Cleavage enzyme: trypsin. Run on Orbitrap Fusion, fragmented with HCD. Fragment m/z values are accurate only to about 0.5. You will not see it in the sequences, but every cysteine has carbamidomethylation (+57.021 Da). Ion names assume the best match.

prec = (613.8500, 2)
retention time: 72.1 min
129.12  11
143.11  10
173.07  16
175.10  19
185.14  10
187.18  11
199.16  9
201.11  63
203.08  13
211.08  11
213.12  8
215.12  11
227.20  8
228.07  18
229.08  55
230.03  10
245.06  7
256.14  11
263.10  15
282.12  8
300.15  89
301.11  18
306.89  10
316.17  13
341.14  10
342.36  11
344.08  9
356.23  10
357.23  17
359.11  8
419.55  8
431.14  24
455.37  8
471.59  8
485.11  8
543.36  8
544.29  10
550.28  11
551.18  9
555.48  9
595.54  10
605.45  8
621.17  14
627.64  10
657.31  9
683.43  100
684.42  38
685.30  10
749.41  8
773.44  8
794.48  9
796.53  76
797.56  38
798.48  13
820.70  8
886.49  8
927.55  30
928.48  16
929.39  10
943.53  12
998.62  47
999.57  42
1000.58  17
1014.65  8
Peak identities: 683.43 -> y6 | 300.15 -> b3 | 796.53 -> y7 | 201.11 -> a2 | 229.08 -> b2 | 998.62 -> y9 | 684.42 -> y6 13C | 797.56 -> y7 13C | 927.55 -> y8 | 431.14 -> b4 | 175.10 -> y1 | 928.48 -> y8 13C | 342.36 -> y6^2 | 211.08 -> b2-H2O | 544.29 -> b5 | 306.89 -> y5^2 | 282.12 -> b3-H2O
Top hit: DIAMLAPLINR
Confidence in the match: near certain, 99%
Mods: none | Chemical formula: C54H95N15O15S | Monoisotopic mass: 1225.6853 Da | Mass error: +0.1 ppm | Matched intensity: 55% | Bond coverage: 6 of 10 | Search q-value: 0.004 | Observed mass: 1225.685 Da